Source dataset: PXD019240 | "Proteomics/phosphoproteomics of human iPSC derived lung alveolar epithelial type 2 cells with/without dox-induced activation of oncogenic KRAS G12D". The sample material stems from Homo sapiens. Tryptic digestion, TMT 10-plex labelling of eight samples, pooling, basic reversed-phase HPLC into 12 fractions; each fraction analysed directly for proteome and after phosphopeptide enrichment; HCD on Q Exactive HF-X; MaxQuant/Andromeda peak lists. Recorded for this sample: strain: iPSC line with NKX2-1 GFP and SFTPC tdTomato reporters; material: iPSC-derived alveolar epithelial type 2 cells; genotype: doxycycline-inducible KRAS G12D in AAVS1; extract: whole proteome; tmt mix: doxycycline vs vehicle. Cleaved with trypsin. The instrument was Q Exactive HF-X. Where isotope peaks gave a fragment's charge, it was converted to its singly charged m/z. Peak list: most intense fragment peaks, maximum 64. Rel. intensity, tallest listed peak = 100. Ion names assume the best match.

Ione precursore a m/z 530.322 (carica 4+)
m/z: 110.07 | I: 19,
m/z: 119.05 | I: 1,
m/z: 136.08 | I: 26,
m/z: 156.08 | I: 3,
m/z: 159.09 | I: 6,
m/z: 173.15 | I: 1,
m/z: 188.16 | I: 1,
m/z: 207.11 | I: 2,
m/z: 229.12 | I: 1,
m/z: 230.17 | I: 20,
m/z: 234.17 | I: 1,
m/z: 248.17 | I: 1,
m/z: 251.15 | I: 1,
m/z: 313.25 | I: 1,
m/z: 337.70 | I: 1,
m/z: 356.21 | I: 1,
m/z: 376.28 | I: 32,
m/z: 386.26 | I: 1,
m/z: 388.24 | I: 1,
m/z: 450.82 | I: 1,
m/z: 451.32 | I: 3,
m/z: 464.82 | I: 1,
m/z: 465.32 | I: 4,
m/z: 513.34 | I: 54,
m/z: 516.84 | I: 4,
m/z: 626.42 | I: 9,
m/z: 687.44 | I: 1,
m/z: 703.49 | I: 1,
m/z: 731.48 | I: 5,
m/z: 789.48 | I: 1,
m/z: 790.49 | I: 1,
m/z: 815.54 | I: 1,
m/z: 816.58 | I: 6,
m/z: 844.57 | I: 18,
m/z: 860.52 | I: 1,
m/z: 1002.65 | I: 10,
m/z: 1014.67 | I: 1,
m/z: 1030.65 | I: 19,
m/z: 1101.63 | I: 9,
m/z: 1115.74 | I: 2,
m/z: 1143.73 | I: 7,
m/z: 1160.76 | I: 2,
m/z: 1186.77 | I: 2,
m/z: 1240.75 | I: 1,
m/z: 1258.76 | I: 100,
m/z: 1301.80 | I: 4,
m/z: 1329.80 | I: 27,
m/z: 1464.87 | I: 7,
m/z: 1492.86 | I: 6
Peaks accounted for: 376.28: y1 +K[TMT6plex], 513.34: y2 +H, 626.42: y3 +L, 789.48: y4 +Y, 860.52: y5 +A, 731.48: b3 +[TMT6plex]-SGK[TMT6plex], 844.57: b4 +L, 1030.65: b5 +W, 1143.73: b6 +L, 1258.76: b7 +D, 1329.80: b8 +A, 1492.86: b9 +Y, 1240.75: b7-H2O, 703.49: a3, 816.58: a4, 1002.65: a5, 1115.74: a6, 1301.80: a8, 1464.87: a9, 229.12: int(LD), 251.15: int(LH), 110.07: imm H, 136.08: imm Y, 159.09: imm W, 230.17: tag ion, 790.49: y4 13C
Top candidate: [TMT6plex]-SGK[TMT6plex]LWLDAYLHK[TMT6plex]
Est. probability: 99%
Competing matches: n/a
Mods: a TMT 6/10/11-plex tag on the N-terminus, a TMT 6/10/11-plex tag on K3 and a TMT 6/10/11-plex tag on K12
Intensity explained: 89%
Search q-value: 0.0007
Taxon: Homo sapiens
Precursor neutral mass: 2117.259 Da
Residues the ladder does not order: S1-K3